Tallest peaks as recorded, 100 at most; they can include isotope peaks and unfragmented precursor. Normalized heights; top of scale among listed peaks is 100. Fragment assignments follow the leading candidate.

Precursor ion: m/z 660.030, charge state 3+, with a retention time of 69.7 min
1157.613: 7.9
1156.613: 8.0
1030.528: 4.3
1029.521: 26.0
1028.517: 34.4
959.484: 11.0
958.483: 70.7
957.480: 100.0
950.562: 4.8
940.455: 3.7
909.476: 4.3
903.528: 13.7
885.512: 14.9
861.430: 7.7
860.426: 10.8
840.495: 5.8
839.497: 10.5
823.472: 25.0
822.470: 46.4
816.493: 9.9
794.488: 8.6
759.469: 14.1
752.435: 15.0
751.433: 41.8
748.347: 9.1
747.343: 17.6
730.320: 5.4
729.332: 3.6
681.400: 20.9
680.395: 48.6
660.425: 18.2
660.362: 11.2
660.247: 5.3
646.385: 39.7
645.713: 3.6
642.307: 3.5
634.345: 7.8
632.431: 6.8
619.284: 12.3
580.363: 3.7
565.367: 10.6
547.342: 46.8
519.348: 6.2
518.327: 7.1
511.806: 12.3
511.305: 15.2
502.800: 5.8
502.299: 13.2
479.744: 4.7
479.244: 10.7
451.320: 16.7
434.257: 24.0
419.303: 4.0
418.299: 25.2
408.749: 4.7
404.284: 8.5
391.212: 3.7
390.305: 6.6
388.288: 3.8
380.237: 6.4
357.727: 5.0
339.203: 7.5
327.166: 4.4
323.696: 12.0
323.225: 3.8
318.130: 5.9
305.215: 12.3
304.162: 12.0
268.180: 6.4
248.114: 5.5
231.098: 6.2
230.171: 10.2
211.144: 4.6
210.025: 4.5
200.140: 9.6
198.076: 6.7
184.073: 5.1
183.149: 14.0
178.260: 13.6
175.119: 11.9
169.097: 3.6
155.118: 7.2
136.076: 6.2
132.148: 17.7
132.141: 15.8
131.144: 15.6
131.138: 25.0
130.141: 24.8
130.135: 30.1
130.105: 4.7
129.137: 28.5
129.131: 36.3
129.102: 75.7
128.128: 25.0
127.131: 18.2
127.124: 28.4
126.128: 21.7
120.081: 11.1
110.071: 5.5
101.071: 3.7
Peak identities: {"175.12": "y1 +R", "304.16": "y2 +E", "619.28": "y4 +WE", "747.34": "y5 +Q", "860.43": "y6 +I", "957.48": "y7 +P", "479.24": "y7^2", "1028.52": "y8 +A", "950.56": "b6", "511.31": "b7^2 +A", "729.33": "y5-H2O", "730.32": "y5-NH3", "940.46": "y7-NH3", "502.30": "b7-H2O^2", "339.20": "internal PIQ", "101.07": "imm Q", "120.08": "imm F", "305.22": "cleaved tag", "126.13": "tag reporter", "127.12": "tag reporter", "127.13": "tag reporter", "128.13": "tag reporter", "129.13": "tag reporter", "129.14": "tag reporter", "130.14": "tag reporter", "130.14": "tag reporter", "131.14": "tag reporter", "131.14": "tag reporter", "132.14": "tag reporter", "132.15": "tag reporter", "479.74": "y7^2 13C", "502.80": "b7-H2O^2 13C", "511.81": "b7^2 13C", "748.35": "y5 13C", "861.43": "y6 13C", "958.48": "y7 13C", "959.48": "y7 13C2", "1029.52": "y8 13C", "1030.53": "y8 13C2"}
Peptide: IFDAAK[+304.2071]APIQWEER
P(correct): 0.99
Modifications: a TMTpro tag on K6; Elemental formula: C85[13C]7H141N21[15N]2O25; Intensity explained: 48%; Backbone bonds with an ion: 7 of 13; From protein: Isocitrate dehydrogenase [NAD] subunit alpha, mitochondrial (Idh3a, Q9D6R2); Species: Mus musculus; Neutral mass: 1977.068 Da

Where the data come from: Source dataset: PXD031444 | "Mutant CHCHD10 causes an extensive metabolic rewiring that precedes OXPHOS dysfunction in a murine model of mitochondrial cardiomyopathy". The analysed material came from Mus musculus. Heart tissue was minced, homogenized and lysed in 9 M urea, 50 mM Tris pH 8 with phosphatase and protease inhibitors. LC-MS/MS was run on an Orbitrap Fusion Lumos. The sample: material: heart. Digestion enzyme: trypsin. Tandem mass spectra were obtained on Orbitrap Fusion Lumos by means of HCD fragmentation.